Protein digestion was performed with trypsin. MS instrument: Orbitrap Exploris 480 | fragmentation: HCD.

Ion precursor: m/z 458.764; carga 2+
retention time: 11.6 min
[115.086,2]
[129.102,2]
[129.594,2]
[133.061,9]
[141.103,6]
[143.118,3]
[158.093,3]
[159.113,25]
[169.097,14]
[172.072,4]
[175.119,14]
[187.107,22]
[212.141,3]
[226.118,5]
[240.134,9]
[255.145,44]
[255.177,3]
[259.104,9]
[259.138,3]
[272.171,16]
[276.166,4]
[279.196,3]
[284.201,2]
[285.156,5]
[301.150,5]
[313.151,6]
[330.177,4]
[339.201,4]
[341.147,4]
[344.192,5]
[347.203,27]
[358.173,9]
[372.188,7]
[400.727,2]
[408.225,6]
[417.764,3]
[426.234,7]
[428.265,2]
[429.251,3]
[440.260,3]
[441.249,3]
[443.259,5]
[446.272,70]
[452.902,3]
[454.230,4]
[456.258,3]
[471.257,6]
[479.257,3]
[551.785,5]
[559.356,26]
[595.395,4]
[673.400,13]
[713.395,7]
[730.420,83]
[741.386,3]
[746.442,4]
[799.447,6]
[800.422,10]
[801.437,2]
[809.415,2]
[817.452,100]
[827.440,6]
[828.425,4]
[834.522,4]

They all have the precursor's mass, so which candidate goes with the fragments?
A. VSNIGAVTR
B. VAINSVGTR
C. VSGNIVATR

Selected: C, VSGNIVATR. Compare the matched b and y ions: 8 for A, 4 for B and 11 for C.

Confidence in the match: secure
Explained peaks: y1 = 175.119, y2 = 276.166, y3 = 347.203, y4 = 446.272, y5 = 559.356, y6 = 673.400, y7 = 730.420, y8 = 817.452, b2 = 187.107, b4 = 358.173, b5 = 471.257, y1-NH3 = 158.093, y2-NH3 = 259.138, y3-NH3 = 330.177, y4-H2O = 428.265, y7-NH3 = 713.395, y8-H2O = 799.447, y8-NH3 = 800.422, b2-H2O = 169.097, b3-H2O = 226.118, b4-NH3 = 341.147, b5-NH3 = 454.230, a2 = 159.113, a5 = 443.259, int(GN) = 172.072, int(SGN) = 259.104, int(GNI) = 285.156
Likely interfering peptide: KKAPAVPAAPAAPAN [z=3] - y1 = 133.061, y3 = 301.150, y4 = 372.188, b6 = 595.395, b9 = 834.522